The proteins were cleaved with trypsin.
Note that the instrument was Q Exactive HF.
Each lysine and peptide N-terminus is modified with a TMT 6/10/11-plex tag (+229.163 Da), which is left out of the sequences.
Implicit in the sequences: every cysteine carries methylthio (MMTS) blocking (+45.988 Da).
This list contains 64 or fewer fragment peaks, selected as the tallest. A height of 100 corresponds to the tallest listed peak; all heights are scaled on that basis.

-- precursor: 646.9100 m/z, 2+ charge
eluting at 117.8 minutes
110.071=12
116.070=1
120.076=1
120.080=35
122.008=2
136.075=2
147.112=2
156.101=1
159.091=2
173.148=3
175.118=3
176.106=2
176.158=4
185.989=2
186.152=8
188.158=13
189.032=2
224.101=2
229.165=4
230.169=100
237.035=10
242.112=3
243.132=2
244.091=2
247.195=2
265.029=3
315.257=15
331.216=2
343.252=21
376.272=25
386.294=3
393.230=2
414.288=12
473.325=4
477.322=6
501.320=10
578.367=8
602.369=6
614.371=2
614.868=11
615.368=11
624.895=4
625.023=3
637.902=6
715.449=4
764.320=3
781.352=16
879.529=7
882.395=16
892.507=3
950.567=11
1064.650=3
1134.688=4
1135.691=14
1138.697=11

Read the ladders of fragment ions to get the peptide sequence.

Neutral mass 1291.805 Da (precursor m/z 646.9100, 2+).

The y series is read from the C-terminus and starts from water plus a proton (19.018):
y1 376.272: +357.254 = K(+229.16)
y2 477.322: +101.050 = T
y3 578.367: +101.045 = T
y(n) 879.529: +301.162 = a gap (residues unknown)
y(n) 950.567: +71.038 = A
MH+ exceeds the last y ion by 342.25, corresponding to L/I with the terminal +229.16

The b series goes from the N-terminus, and its starting value is a proton (1.007):
b1 343.252: +342.245 = L/I with the terminal +229.16
b2 414.288: +71.036 = A
b3 501.320: +87.032 = S
b4 602.369: +101.049 = T
b5 715.449: +113.080 = L/I
Delta (MH+ - H2O - last b): 559.35 = a gap (residues unknown)

The peptide LASTLTTK is the match, with a theoretical mass of 1291.812 Da. The ladders do not distinguish L from I.

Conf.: near certain, 99%
Assignments: y1 +K (376.272) | y2 +T (477.322) | y3 +T (578.367) | y6 +STL (879.529) | y7 +A (950.567) | b1 +L (343.252) | b2 +A (414.288) | b3 +S (501.320) | b4 +T (602.369) | b5 +L (715.449) | a1 (315.257) | a2 (386.294) | a3 (473.325) | prec-H2O++ (637.902) | tag ion (230.169)